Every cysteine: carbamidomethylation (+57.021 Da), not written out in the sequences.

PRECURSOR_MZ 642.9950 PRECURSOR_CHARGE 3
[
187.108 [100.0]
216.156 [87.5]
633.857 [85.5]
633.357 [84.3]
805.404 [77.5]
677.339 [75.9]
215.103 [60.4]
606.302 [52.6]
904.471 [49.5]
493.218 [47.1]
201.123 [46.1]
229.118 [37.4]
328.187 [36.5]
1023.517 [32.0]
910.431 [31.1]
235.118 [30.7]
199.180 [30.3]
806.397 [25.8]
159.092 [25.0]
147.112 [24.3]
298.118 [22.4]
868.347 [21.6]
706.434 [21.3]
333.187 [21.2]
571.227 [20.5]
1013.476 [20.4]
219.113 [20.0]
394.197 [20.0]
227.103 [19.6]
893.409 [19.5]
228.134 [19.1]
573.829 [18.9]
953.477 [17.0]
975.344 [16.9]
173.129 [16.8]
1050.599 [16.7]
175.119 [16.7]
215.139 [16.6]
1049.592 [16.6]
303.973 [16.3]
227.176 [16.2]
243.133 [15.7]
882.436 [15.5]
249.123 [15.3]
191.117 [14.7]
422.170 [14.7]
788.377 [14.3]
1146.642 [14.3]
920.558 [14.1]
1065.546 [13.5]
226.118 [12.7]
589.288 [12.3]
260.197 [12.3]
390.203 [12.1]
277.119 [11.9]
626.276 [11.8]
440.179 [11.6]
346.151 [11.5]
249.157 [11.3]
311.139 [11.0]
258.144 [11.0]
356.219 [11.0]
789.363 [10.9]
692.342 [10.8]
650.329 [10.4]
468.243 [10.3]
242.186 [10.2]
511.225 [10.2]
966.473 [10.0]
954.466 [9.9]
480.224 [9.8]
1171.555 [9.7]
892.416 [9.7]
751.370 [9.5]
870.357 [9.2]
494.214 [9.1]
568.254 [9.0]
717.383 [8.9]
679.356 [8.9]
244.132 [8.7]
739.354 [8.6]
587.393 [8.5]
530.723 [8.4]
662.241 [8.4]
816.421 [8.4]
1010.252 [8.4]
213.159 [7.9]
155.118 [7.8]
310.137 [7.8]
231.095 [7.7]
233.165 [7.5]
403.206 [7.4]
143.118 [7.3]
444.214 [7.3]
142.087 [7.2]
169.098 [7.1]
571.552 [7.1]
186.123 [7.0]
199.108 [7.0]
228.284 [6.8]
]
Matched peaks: y1 at 175.119, y3 at 333.187, y4 at 493.218, y5 at 606.302, y6 at 677.339, y7 at 805.404, y7 2+ at 403.206, y8 at 904.471, b6 at 626.276, b7 at 739.354, b9 at 910.431, b10 at 1023.517, y7-NH3 at 788.377, y7-H2O 2+ at 394.197, b9-H2O at 892.416, b9-NH3 at 893.409, a3 at 244.132, a9 at 882.436, internal-PQEL at 468.243
Proposed sequence: VGDPQELNGIVQALCGTR
Assignment confidence: high
Alternatives: n/a
Matched intensity: 26%; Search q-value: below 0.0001; Measured neutral mass: 1925.963 Da; Stretches of unproven order: V1-E6, N8-G9, G16-T17

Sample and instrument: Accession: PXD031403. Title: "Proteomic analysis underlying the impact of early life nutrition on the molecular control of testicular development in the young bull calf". organism=Bos taurus. Sample details: material: testes parenchyma. The enzyme used for digestion was trypsin. Instrument: Q Exactive (fragmentation by HCD).